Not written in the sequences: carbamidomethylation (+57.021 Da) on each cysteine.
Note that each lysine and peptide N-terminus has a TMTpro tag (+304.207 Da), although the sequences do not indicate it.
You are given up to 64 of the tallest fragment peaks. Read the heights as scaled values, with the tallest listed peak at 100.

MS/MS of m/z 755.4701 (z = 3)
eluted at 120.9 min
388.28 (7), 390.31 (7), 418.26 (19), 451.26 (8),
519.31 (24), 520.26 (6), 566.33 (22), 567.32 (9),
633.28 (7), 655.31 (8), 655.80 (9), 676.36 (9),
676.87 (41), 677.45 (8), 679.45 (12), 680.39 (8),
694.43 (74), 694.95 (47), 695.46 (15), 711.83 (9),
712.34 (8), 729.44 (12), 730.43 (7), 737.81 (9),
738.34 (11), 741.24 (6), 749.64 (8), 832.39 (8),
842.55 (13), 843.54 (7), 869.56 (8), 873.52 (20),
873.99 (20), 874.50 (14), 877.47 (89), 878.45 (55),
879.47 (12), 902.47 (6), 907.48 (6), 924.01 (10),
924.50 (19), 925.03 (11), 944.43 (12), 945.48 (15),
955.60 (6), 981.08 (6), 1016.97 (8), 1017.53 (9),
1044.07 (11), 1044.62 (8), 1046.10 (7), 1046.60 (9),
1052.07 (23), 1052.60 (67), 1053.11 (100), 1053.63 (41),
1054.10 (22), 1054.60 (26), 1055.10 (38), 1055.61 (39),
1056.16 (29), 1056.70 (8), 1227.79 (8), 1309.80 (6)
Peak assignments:
| m/z | ion |
|---|---|
| 633.28 | y6 |
| 877.47 | y8 +PF |
| 1309.80 | y9 +K |
| 655.80 | y9++ |
| 711.83 | y10++ +L |
| 873.99 | y13++ +PLI |
| 924.50 | y14++ +T |
| 418.26 | b1 +L |
| 519.31 | b2 +T |
| 729.44 | b4 +PL |
| 842.55 | b5 +I |
| 955.60 | b6 +L |
| 694.43 | b7++ +K |
| 945.48 | b12++ |
| 1046.10 | b14++ +IS |
| 390.31 | a1 |
| 749.64 | parent-H2O+++ |
| 520.26 | b2 isotope |
| 843.54 | b5 isotope |
| 878.45 | y8 isotope |
ID: LTPLILKPFGNSISR
Chance of being right: 0.99
Chemical formula: C93[13C]14H180N22[15N]4O26
Theoretical neutral mass: 2263.3913 Da
Mass error: -1.3 ppm
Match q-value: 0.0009
Measured neutral mass: 2263.388 Da
Order not shown by the fragments: P3-L4, P8-F9, G10-S12, I13-S14

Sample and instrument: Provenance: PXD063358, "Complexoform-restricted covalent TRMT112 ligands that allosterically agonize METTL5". Sample species: Homo sapiens. Recorded for this sample: strain: Ramos; material: cells; extract: streptavidin enrichment of probe-labelled proteins (protein-directed ABPP); method: TMT multiplex, MS3, Orbitrap; multiplexed conditions: DMSO or competitors FWG-1A, FWG-1B, FWG-2A, FWG-2B (50 µM, 3 h) followed by alkyne probes FWG-3A, FWG-3B, FWG-4A, FWG-4B (10 µM, 1 h); fraction: 05. Protease for the digest: trypsin. Dissociation method: CID. Expect fragment mass errors of up to 0.5 m/z.